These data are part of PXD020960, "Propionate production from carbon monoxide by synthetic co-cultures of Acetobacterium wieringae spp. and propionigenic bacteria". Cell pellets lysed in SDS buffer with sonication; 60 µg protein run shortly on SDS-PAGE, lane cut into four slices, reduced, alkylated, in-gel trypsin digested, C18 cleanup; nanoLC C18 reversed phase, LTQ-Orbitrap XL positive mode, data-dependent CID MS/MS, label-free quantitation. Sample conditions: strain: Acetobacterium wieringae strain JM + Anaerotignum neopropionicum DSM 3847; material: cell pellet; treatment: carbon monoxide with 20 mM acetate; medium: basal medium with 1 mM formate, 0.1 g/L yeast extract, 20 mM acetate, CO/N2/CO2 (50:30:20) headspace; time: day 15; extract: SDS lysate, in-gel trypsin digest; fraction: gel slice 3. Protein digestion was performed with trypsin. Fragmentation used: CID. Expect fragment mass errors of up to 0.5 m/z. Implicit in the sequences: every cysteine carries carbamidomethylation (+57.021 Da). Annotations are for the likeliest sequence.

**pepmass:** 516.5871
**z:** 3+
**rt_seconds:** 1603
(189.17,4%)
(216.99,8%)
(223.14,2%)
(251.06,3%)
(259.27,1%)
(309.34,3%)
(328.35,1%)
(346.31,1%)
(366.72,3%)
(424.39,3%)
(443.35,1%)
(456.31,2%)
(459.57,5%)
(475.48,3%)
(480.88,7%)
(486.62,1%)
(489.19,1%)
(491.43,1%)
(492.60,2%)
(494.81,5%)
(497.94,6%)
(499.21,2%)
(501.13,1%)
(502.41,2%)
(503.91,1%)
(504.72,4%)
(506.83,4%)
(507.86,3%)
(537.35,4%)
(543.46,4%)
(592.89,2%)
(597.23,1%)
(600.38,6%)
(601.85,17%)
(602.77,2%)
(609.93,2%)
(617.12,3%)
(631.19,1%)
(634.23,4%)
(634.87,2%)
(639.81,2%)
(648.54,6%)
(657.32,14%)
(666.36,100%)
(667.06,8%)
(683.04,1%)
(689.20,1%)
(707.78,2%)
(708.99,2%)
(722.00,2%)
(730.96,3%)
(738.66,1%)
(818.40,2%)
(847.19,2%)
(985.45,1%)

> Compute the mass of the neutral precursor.
In daltons, 1546.739, from (m/z − 1.00728) × 3.

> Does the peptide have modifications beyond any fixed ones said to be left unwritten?
Negative.

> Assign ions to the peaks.
- 617.12: y5
- 309.34: y5 2+
- 366.72: y6 2+
- 847.19: y7
- 424.39: y7 2+
- 480.88: y8 2+
- 537.35: y9 2+
- 601.85: y10 2+
- 666.36: y11 2+
- 730.96: y12 2+
- 216.99: b2
- 657.32: y11-H2O 2+
- 506.83: b9-H2O 2+
- 189.17: a2

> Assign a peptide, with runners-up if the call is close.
{"SEEELLDDVKNEK": 0.99}

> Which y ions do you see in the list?
y5, y6, y7, y8, y9, y10, y11 and y12.

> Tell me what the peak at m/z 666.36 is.
For m/z 666.36, the assignment is y11 2+: the last 11 residues (EELLDDVKNEK), charge 2+.